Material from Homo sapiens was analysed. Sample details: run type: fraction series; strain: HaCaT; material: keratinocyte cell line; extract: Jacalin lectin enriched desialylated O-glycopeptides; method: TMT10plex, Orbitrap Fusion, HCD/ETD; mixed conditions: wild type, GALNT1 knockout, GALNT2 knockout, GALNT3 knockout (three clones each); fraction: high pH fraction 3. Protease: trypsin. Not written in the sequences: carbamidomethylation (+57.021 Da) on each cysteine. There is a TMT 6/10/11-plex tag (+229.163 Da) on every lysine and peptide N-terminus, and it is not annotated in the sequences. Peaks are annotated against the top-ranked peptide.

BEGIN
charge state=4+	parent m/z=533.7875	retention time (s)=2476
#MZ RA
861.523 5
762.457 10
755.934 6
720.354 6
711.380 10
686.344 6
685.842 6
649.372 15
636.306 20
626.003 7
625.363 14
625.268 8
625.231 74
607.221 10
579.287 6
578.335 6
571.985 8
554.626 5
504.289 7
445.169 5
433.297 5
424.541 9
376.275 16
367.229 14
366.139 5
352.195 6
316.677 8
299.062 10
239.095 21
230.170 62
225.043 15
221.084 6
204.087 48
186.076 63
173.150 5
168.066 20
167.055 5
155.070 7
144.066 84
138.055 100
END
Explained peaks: y1 376.28; y3 578.34; y4 649.37; y5 762.46; y6 861.52; b1 367.23; b2 504.29; b3^2 316.68; b4^2 352.20; b8^2 579.29; b9^2 636.31; b9^3 424.54; b10^2 685.84; precursor^3 711.38; cleaved tag 230.17; b10^2 13C 686.34
Best match: HHQASETHNVIASDK - 99%
Mods: only the fixed ones
Mass error: +1.5 ppm
Share of listed intensity explained: 28%
Protein: Zinc transporter ZIP9 (SLC39A9, Q9NUM3)
Species: Homo sapiens
Order not shown by the fragments: S5-H8, S13-D14